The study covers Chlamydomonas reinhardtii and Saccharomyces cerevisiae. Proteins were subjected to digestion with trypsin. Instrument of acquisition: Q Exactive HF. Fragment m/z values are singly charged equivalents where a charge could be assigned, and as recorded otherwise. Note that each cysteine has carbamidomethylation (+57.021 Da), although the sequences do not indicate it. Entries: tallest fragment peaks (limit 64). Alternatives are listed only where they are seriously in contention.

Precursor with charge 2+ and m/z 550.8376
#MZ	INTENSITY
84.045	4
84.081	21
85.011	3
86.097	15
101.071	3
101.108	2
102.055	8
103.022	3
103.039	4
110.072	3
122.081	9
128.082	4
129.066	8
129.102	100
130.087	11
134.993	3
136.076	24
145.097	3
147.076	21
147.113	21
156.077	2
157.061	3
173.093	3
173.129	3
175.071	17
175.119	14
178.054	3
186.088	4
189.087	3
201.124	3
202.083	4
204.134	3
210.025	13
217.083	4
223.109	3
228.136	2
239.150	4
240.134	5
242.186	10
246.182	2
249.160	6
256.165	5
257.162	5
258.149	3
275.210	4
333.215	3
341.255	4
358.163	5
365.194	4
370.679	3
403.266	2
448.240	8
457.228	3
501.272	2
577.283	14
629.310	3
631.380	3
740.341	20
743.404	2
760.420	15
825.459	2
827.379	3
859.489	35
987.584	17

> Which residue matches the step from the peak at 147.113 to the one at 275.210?
They sit 128.097 apart, and that matches lysine (K) (residue mass 128.095).

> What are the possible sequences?
#1 IKVEEVQKK (99%)

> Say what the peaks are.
[(129.102, "y1-H2O"), (859.489, "y7"), (147.113, "y1"), (84.081, "imm. K-NH3"), (987.584, "y8"), (86.097, "imm. L/I"), (760.420, "y6"), (130.087, "y1-NH3"), (242.186, "b2"), (102.055, "imm. E"), (358.163, "int. VEE"), (275.210, "y2"), (84.045, "imm. E-H2O"), (341.255, "b3"), (631.380, "y5"), (101.071, "imm. Q"), (457.228, "int. VEEV"), (403.266, "y3"), (101.108, "imm. K")]